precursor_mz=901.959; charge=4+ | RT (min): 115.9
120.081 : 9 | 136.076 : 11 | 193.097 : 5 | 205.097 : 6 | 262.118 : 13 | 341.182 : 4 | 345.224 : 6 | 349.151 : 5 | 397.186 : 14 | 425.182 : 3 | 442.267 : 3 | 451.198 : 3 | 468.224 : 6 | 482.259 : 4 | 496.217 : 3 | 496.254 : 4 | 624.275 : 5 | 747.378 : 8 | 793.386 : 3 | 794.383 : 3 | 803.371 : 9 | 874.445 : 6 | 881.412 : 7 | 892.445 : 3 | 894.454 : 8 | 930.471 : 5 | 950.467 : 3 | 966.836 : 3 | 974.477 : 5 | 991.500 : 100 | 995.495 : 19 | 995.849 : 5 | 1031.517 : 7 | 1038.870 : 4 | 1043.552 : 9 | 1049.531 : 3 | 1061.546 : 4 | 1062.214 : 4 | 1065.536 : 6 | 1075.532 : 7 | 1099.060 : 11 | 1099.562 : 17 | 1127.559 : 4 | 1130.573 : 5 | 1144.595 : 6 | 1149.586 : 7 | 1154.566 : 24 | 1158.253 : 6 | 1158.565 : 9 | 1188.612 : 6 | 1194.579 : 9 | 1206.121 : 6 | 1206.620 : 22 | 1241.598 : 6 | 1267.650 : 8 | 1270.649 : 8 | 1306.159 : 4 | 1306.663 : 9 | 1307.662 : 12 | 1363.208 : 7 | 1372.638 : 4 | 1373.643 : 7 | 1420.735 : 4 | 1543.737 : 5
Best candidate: FGGYAQSGLLAEITPDKAFQDKLYPFTWDAVR
Probability: 0.99
Formula: C169H246N40O48 | Calculated monoisotopic mass: 3603.8038 Da | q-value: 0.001 | From protein: Maltose/maltodextrin-binding periplasmic protein (malE, P0AEX9) | Position in protein: 93-124 | Measured neutral mass: 3603.807 Da
Matched peaks:
mz,ion
345.224,y3+
747.378,y6+
894.454,y7+
991.500,y8+
496.254,y8++
1154.566,y9+
1267.650,y10+
1099.060,y18++
1149.586,y19++
1206.121,y20++
1270.649,y21++
1306.159,y22++
205.097,b2+
262.118,b3+
425.182,b4+
496.217,b5+
624.275,b6+
881.412,b9+
1065.536,b11+
1194.579,b12+
1307.662,b13+
974.477,y8-NH3+
1420.735,b26-H2O++
397.186,a4+
468.224,a5+
341.182,internal-PDK
349.151,internal-GGYA
120.081,Imm-F
136.076,Imm-Y
1099.562,y18++ iso1
1306.663,y22++ iso1

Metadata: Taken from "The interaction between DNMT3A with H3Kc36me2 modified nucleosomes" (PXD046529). Species of origin: Homo sapiens. Cross-linking mass spectrometry of recombinant DNMT3A1 (residues 1-427) bound to H3Kc36me2-modified nucleosomes, to map the interfaces between the methyltransferase and the nucleosome. All runs come from one cross-linked complex and are repeat injections or replicates, with no condition groups. Proteins were subjected to digestion with trypsin. Data were collected on Orbitrap Fusion Lumos.